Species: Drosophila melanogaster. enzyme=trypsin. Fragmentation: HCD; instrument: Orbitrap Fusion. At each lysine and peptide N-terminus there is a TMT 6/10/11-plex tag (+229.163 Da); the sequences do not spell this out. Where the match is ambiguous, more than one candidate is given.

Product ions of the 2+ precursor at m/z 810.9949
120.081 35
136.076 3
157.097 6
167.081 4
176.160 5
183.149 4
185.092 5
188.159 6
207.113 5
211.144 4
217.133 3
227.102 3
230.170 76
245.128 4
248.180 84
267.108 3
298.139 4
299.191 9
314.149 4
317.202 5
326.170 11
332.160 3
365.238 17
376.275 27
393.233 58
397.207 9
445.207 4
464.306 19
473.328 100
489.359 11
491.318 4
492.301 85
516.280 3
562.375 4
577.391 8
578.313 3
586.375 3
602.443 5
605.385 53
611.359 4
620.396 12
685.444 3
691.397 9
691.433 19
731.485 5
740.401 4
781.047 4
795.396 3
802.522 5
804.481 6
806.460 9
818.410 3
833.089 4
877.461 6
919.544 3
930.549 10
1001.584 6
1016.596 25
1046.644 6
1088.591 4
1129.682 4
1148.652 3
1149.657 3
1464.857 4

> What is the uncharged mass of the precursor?
1619.975 Da, i.e. (m/z − 1.00728) × 2.

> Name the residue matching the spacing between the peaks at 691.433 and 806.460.
The two peaks differ by 115.027; this matches aspartate (D), residue mass 115.027.

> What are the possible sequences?
YVIPIDAFPK, probability 99%

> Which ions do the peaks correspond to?
y2	473.328
b2	492.301
tag ion	230.170
b1	393.233
b3	605.385
immonium F	120.081
y1	376.275
y7	1016.596
a2	464.306
y4	691.433
a1	365.238
y3	620.396
internal PID	326.170
b6	930.549
internal PIDA	397.207
y5	806.460
a3	577.391
b7	1001.584
internal IP-CO	183.149
internal IP	211.144
y8	1129.682
internal FP	245.128
b8	1148.652
b8 M+1	1149.657
y6	919.544
internal FP-CO	217.133
immonium Y	136.076

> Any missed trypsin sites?
The peptide contains none.

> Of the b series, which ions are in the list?
b1, b2, b3, b6, b7 and b8.